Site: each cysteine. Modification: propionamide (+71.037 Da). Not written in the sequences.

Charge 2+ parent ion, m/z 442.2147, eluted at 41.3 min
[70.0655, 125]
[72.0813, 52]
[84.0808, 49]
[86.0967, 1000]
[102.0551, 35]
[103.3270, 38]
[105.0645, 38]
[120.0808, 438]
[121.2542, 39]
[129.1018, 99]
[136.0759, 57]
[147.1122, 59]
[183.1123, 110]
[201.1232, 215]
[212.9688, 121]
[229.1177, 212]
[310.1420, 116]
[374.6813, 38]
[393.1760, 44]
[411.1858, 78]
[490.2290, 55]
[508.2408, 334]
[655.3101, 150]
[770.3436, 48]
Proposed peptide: LDFPTM[Dioxidation]K (0.90)
Modifications: dioxidation on M6
Molecular formula: C39H62N8O13S
Backbone bonds with an ion: 6 of 6
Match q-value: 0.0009
Measured neutral mass: 882.415 Da
Fragment ions:
70.07,immonium P
84.08,immonium K-NH3
86.10,immonium L/I
120.08,immonium F
129.10,y1-H2O
147.11,y1
201.12,a2
229.12,b2
310.14,y2
393.18,y3-H2O
411.19,y3
490.23,y4-H2O
508.24,y4
655.31,y5
770.34,y6

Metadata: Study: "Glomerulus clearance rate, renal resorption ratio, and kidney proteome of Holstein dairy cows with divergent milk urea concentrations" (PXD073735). Sample organism: Bos taurus. Conditions of this sample: strain: German Holstein; material: kidney cortex and medulla; medium: total mixed ration, 15% crude protein. Digestion: trypsin. Data acquired on Q Exactive HF.